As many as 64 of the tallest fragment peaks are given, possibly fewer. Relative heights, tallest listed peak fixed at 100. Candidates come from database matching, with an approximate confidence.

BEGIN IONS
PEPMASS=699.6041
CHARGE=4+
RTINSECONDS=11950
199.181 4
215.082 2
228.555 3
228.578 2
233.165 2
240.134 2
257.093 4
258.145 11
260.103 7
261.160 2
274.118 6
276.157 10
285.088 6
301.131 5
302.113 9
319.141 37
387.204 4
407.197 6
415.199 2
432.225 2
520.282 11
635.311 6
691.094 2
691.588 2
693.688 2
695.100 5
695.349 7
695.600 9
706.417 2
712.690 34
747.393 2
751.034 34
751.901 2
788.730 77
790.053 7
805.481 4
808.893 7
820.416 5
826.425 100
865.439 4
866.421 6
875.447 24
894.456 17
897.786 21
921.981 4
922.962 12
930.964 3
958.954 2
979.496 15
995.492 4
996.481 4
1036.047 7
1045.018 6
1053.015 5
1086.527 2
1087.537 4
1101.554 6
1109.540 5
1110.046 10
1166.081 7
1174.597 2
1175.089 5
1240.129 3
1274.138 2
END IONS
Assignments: y2 (276.157) | y3 (407.197) | y4 (520.282) | y5 (635.311) | y17+++ (693.688) | y18+++ (712.690) | y19+++ (751.034) | y20+++ (788.730) | y21+++ (826.425) | y22+++ (875.447) | y23+++ (894.456) | b3 (319.141) | b4 (432.225) | y2-H2O (258.145) | b3-H2O (301.131) | b3-NH3 (302.113) | b4-NH3 (415.199) | parent-H2O++++ (695.100) | parent-NH3++++ (695.349) | int. FL-CO (233.165) | int. FL (261.160) | parent-NH3++++ M+1 (695.600)
Best match: NGFLLDGFPRTVRQAEMLDDLMEK
Confidence in the match: high
Modifications: none | Mass error: +3.2 ppm | Explained intensity: 66% | Cleavages seen: 11 of 23 | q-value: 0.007 | Source protein: Adenylate kinase 2, mitochondrial (Ak2, Q9WTP6) | Position in protein: 94-117 | Taxon: Mus musculus | Order not shown by the fragments: F8-D19, E23-K24

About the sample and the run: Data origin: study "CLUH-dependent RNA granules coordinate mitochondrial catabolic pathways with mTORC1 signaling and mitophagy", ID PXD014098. Organism: Mus musculus. Recorded for this sample: material: primary hepatocytes; genotype: liver-specific Cluh knockout. The protease here was trypsin. Data were collected with HCD fragmentation on Q Exactive.